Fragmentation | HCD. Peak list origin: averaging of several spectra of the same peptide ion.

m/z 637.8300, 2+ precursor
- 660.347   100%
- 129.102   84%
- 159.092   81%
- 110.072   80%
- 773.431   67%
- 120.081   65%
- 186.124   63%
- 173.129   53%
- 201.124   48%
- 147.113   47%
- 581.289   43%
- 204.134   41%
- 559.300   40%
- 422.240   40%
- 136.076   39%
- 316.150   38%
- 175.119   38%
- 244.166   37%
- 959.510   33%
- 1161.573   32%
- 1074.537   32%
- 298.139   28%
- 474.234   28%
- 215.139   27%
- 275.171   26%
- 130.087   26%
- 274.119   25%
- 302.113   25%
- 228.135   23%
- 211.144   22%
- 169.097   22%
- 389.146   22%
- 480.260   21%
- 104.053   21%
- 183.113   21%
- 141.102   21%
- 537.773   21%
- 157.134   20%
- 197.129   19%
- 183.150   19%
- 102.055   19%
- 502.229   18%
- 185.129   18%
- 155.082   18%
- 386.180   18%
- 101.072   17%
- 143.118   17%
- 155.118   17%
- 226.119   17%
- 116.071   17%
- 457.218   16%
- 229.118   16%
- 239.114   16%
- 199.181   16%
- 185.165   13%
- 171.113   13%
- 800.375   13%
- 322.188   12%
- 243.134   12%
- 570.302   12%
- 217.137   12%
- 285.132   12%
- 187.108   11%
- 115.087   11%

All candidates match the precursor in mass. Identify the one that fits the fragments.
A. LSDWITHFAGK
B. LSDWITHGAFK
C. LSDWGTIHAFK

Final answer: A, LSDWITHFAGK. Number of matched b and y ions: 16 for A, 14 for B and 11 for C.

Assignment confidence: firm, 99%
Annotated peaks:
110.07	immonium H
120.08	immonium F
129.10	y1-H2O
130.09	y1-NH3
147.11	y1
159.09	immonium W
173.13	a2
183.11	b2-H2O
186.12	y2-H2O
187.11	y2-NH3
197.13	IT-H2O internal
201.12	b2
204.13	y2
215.14	IT internal
239.11	TH internal
274.12	DW-CO internal
275.17	y3
285.13	HF internal
298.14	b3-H2O
302.11	DW internal
316.15	b3
386.18	THF internal
389.15	SDW internal
422.24	y4
457.22	THFA internal
474.23	a4
480.26	y8++
502.23	b4
537.77	y9++
559.30	y5
581.29	y10++
660.35	y6
773.43	y7
959.51	y8
1074.54	y9
1161.57	y10